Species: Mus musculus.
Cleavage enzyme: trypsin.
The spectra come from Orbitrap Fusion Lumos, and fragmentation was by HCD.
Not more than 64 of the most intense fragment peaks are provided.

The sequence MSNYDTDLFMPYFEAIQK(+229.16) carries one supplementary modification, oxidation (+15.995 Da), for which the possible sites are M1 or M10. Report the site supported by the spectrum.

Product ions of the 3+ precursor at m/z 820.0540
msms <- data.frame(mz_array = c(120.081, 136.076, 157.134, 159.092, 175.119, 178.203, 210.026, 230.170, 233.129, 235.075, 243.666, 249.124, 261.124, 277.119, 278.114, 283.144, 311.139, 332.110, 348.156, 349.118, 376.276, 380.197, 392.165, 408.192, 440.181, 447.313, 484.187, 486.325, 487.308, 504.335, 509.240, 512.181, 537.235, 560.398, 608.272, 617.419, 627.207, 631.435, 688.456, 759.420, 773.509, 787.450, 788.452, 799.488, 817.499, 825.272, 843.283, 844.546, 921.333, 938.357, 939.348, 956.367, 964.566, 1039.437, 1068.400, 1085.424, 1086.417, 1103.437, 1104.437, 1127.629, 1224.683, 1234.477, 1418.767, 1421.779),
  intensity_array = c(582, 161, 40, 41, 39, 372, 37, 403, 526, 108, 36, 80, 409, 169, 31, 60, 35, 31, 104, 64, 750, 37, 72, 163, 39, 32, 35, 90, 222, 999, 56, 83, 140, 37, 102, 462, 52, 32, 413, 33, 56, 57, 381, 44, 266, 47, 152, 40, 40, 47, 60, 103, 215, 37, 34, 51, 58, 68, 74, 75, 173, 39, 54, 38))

The position is M1, as in M(+15.99)SNYDTDLFMPYFEAIQK(+229.16). ion(s): b2+ at 235.075, b7+ at 843.283 and b8+ at 956.367 | fits: M1 | does not fit: M10.

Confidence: confident
What each peak is: 120.081: immonium F; 136.076: immonium Y; 230.170: tag ion; 233.129: int. PY-CO; 235.075: b2+; 249.124: int. FE-CO; 261.124: int. PY; 277.119: int. FE; 278.114: int. NY; 283.144: int. YF-CO; 311.139: int. YF; 332.110: int. DTD; 348.156: int. FEA; 349.118: b3+; 376.276: y1+; 392.165: int. MPY; 408.192: int. PYF; 440.181: int. YFE; 484.187: a4+; 486.325: y2-H2O+; 487.308: y2-NH3+; 504.335: y2+; 512.181: b4+; 537.235: int. PYFE; 608.272: int. PYFEA; 617.419: y3+; 627.207: b5+; 688.456: y4+; 799.488: y5-H2O+; 817.499: y5+; 825.272: b7-H2O+; 843.283: b7+; 938.357: b8-H2O+; 939.348: b8-NH3+; 956.367: b8+; 964.566: y6+; 1039.437: b9-CH4SO+; 1085.424: b9-H2O+; 1086.417: b9-NH3+; 1103.437: b9+; 1104.437: b9+ iso1; 1127.629: y7+; 1224.683: y8+; 1234.477: b10+